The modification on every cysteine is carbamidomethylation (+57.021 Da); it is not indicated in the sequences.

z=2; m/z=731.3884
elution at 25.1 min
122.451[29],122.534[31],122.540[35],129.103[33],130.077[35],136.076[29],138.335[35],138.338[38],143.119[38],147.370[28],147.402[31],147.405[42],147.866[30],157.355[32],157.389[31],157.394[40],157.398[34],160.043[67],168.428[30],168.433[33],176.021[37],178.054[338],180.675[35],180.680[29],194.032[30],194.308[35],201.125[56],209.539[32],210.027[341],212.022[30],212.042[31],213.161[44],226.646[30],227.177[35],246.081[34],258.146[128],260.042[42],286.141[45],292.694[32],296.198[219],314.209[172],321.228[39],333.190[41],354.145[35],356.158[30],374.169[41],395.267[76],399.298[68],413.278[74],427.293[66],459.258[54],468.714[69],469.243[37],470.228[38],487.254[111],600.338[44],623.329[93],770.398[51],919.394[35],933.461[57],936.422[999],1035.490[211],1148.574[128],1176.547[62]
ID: ISIIVPNYNDASR
Certainty: 0.90
Mods: none
Elemental formula: C64H104N18O21
Precursor mass error: -0.1 ppm
Explained intensity: 46%
Matched peaks: {"immonium Y": 136.076, "b2+": 201.125, "internal IV": 213.161, "internal II": 227.177, "b3-H2O+": 296.198, "b3+": 314.209, "y3+": 333.190, "a4+": 399.298, "internal SIIV": 413.278, "b4+": 427.293, "y8++": 468.714, "y8-NH3+": 919.394, "y8+": 936.422, "y9+": 1035.490, "y10+": 1148.574}

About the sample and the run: This sample is of Candidatus Kuenenia stuttgartensis origin. Proteolysis was carried out with trypsin. The mass spectrometer used was Orbitrap Fusion, with HCD as the fragmentation method.